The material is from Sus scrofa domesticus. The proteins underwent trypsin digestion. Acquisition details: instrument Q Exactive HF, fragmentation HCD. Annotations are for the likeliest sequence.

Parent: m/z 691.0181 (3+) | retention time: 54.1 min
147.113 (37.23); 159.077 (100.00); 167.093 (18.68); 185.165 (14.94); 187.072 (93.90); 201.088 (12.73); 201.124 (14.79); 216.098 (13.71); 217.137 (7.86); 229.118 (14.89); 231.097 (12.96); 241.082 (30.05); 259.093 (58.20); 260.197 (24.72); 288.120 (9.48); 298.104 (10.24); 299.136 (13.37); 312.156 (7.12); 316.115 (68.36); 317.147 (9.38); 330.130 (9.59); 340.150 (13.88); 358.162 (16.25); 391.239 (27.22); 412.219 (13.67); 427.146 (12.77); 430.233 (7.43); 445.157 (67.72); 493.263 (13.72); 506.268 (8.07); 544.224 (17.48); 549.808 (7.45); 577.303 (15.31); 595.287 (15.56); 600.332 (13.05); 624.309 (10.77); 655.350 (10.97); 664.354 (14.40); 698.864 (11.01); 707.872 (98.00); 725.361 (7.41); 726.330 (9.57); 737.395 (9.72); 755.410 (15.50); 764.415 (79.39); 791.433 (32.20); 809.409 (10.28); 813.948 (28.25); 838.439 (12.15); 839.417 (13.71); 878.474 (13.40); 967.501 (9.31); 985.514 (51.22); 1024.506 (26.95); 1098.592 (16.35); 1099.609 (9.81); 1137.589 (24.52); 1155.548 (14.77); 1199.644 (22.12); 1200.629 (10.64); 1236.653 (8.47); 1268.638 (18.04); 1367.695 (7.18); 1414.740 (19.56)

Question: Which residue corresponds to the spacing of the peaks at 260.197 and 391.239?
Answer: The residue mass of methionine (M) is 131.040, which matches the gap of 131.042.

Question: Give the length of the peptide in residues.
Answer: Peptide length = 18 residues.

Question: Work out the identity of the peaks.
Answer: a2 = 159.077, y12^2+ = 707.872, b2 = 187.072, y13^2+ = 764.415, b3 = 316.115, b4 = 445.157, internal-EE = 259.093, y8 = 985.514, y1 = 147.113, y7 = 791.433, internal-EE-H2O = 241.082, y14^2+ = 813.948, y3 = 391.239, y2 = 260.197, y10 = 1199.644, y12 = 1414.740, b5 = 544.224, y9 = 1098.592, internal-EEV = 358.162, y13-H2O^2+ = 755.410, y5 = 577.303, internal-EV = 229.118, internal-IS = 201.124, y11^2+ = 664.354, internal-EEV-H2O = 340.150, y8^2+ = 493.263, internal-SQ = 216.098, y15^2+ = 878.474, internal-SQT-H2O = 299.136, y10^2+ = 600.332, internal-EE-CO = 231.097, b4-H2O = 427.146, internal-AE = 201.088, y12-H2O^2+ = 698.864, y11-H2O^2+ = 655.350, b3-H2O = 298.104, internal-AEE = 330.130, b7-H2O = 726.330, a3 = 288.120, internal-SQT = 317.147, y8-H2O = 967.501, y4 = 506.268, y9^2+ = 549.808, internal-ISQT = 430.233

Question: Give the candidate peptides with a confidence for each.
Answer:
- DAEEVISQTIH(cam)TIADMIK | 90%